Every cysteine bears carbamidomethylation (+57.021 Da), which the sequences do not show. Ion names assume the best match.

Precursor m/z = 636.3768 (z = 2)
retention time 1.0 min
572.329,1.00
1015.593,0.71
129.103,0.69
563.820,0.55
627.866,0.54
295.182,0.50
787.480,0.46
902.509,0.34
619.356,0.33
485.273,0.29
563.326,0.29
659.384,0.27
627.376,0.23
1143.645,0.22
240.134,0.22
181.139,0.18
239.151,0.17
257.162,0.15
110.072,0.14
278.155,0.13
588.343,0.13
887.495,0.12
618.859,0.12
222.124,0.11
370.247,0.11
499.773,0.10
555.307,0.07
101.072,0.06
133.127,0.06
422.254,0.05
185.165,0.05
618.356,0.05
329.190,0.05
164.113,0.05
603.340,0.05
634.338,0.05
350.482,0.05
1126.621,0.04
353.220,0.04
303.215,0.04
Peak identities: immonium Q 101.072; y1-H2O+ 129.103; b2-H2O+ 239.151; b2-NH3+ 240.134; b2+ 257.162; y2+ 303.215; b3-NH3+ 353.220; b3+ 370.247; b4+ 485.273; b9++ 563.326; y9-NH3++ 563.820; y9++ 572.329; prec-H2O++ 627.376; prec-NH3++ 627.866; y5+ 659.384; y6+ 787.480; y7+ 902.509; y8+ 1015.593; y9-NH3+ 1126.621; y9+ 1143.645
Best hit: KQLDKEQVRK, 0.99
Error: +2.6 ppm
Share of listed intensity explained: 73%
Protein match: Ribosomal L1 domain-containing protein 1 (RSL1D1, O76021)
Residues: 29-38
Order not shown by the fragments: E6-V8

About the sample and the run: The sample derives from Homo sapiens. The sample: extract: whole proteome; method: triplex SILAC (light/medium/heavy), basic reversed-phase fractionation, Q Exactive; silac mix: light DMSO, medium lenalidomide 1 uM, heavy lenalidomide 10 uM; fraction: 08. Enzymatic digestion was performed using trypsin. The technique used to fragment the peptides was HCD.